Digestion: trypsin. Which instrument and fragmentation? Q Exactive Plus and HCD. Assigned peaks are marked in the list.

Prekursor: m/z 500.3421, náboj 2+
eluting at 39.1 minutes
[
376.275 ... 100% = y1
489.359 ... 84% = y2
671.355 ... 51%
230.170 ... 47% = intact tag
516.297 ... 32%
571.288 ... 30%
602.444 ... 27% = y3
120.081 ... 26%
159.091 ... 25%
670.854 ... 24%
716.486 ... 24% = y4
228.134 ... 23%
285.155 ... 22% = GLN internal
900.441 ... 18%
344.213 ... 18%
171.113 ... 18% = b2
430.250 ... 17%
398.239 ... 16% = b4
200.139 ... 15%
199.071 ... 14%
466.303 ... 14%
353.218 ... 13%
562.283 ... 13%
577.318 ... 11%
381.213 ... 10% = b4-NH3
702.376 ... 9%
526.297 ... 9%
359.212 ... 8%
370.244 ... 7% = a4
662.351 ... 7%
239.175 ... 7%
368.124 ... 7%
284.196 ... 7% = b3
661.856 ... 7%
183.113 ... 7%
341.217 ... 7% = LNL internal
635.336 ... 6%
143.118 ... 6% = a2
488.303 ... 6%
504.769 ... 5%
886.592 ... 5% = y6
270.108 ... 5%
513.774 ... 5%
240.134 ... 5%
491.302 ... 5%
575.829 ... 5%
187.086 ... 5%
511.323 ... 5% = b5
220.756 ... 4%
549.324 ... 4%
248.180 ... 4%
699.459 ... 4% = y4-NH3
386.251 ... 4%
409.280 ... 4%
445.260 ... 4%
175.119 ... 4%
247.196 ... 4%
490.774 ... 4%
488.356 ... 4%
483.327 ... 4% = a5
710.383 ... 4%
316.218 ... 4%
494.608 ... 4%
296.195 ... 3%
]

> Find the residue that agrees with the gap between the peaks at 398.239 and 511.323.
Delta = 113.084; match: leucine or isoleucine (L/I) (residue mass 113.084).

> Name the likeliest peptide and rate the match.
IGLNLIK(+229.16), 99%

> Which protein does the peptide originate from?
DNA-binding protein (DQK91_06515, A0A6P1ZJR2), residues 132 to 138.

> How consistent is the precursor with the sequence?
The theoretical m/z is 500.3418, which gives an error of +0.5 ppm.